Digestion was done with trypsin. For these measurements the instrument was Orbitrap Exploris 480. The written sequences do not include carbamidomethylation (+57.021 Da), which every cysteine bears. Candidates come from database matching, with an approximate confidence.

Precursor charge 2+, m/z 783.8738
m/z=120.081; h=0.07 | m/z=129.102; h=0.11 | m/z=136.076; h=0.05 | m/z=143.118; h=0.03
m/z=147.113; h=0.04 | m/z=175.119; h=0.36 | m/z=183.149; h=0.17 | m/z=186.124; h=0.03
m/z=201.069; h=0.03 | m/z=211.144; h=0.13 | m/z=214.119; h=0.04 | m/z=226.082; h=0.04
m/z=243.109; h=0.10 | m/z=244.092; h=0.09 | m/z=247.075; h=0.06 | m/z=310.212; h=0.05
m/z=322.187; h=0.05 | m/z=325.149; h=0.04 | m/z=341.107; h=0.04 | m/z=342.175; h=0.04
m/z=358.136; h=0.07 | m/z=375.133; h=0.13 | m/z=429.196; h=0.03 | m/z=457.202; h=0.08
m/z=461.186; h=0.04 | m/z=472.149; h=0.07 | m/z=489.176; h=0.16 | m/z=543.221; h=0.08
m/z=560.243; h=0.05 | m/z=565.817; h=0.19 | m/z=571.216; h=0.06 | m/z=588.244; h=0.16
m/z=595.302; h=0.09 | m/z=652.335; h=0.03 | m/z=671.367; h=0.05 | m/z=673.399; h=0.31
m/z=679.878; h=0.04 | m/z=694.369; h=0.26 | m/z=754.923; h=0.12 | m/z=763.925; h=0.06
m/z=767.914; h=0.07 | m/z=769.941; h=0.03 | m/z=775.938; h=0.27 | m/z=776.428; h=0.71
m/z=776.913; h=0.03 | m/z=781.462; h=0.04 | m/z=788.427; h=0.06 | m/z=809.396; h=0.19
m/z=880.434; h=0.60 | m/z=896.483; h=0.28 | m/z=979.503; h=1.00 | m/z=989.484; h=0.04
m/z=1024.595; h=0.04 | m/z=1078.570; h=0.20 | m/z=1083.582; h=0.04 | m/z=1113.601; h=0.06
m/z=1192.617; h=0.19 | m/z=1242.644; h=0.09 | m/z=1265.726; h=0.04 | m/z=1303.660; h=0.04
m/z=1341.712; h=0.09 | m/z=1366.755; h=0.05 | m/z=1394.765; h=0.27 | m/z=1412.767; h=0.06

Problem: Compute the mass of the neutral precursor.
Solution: The m/z less the proton mass (1.00728), all multiplied by 2, is 1565.733 Da.

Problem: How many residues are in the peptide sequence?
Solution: 13 residues long.

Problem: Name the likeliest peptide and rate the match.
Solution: MDQNVVADVCIFR, probability 99%

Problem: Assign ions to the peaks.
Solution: 120.081 immonium F, 175.119 y1+, 186.124 internal-NV-CO, 214.119 internal-NV, 243.109 internal-QN, 244.092 internal-DQ, 247.075 b2+, 322.187 y2+, 342.175 internal-QNV, 358.136 internal-DQN, 375.133 b3+, 457.202 internal-DQNV, 472.149 b4-NH3+, 489.176 b4+, 571.216 b5-NH3+, 588.244 b5+, 595.302 y4+, 694.369 y5+, 809.396 y6+, 880.434 y7+, 979.503 y8+, 1078.570 y9+, 1192.617 y10+

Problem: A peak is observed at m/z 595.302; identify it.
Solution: The ion observed at m/z 595.302 is y4+. It represents the last 4 residues (CIFR), charge 1+.

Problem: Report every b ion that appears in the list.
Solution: b2, b3, b4 and b5.

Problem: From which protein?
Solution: Vitellogenin domain-containing protein (pum2, A0A8C4GTF6), residues 2415 to 2427.